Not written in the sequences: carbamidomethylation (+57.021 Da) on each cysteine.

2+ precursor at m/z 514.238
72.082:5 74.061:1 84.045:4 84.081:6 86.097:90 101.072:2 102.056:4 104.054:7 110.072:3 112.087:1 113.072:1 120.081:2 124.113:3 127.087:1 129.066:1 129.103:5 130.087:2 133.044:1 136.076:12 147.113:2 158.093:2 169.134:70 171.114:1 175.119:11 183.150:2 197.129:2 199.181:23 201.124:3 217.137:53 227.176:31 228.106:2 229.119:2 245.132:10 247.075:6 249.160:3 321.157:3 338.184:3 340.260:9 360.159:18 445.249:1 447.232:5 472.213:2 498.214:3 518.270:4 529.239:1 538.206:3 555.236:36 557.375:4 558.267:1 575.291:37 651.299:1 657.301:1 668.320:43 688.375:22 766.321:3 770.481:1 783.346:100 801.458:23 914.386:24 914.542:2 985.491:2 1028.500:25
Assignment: LMDLGCYR
Chance of being right: 0.99
Monoisotopic mass: 1026.4627 Da | Explained intensity: 58% | Source protein: Small ribosomal subunit protein uS13 (rpsM, A0AB37VGU2) | Species: Enterobacter cloacae | Observed mass: 1026.461 Da | Residues whose order the peaks leave open: none
Labelled peaks: 86.097 is immonium L/I, 104.054 is immonium M, 112.087 is immonium R-NH3, 133.044 is immonium C(cam), 136.076 is immonium Y, 158.093 is y1-NH3, 171.114 is internal LG, 175.119 is y1, 201.124 is internal DL-CO, 217.137 is a2, 229.119 is internal DL, 245.132 is b2, 247.075 is internal MD, 321.157 is y2-NH3, 338.184 is y2, 360.159 is b3, 498.214 is y3, 538.206 is y4-NH3, 555.236 is y4, 651.299 is y5-NH3, 668.320 is y5, 766.321 is y6-NH3, 783.346 is y6, 914.386 is y7

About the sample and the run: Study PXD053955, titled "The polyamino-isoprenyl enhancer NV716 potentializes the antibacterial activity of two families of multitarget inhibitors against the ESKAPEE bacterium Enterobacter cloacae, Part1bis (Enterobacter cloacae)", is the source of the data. The sample originates from Enterobacter cloacae. Recorded for this sample: strain: ATCC 23355; material: cell lysate; extract: streptavidin enrichment of click-labelled proteins. The digest was prepared with trypsin. Which instrument? Q Exactive Plus. Where isotope peaks gave a fragment's charge, it was converted to its singly charged m/z.